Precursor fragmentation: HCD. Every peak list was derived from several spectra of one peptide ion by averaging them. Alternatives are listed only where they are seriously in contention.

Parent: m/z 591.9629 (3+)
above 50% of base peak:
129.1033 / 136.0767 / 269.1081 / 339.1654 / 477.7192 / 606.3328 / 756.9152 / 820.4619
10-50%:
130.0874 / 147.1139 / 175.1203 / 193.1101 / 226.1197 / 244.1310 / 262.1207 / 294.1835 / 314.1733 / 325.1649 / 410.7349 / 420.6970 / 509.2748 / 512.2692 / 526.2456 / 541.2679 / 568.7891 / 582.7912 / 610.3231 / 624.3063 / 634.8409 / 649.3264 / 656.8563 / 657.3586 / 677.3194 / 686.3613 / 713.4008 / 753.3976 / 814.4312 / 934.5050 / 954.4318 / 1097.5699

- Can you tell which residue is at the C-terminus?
  It is lysine (K).

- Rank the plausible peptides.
  #1 HMTGLHYNPITNTFK (confidence 99%)

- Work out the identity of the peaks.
  129.1033: y1-H2O
130.0874: y1-NH3
136.0767: imm. Y
147.1139: y1
269.1081: b2
294.1835: y2
339.1654: b6++
410.7349: y7++
420.6970: b7++
477.7192: b8++
509.2748: y4
526.2456: b9++
582.7912: b10++
610.3231: y5
624.3063: b11-H2O++
649.3264: a6
677.3194: b6
753.3976: y13++
820.4619: y7
934.5050: y8
954.4318: b8
1097.5699: y9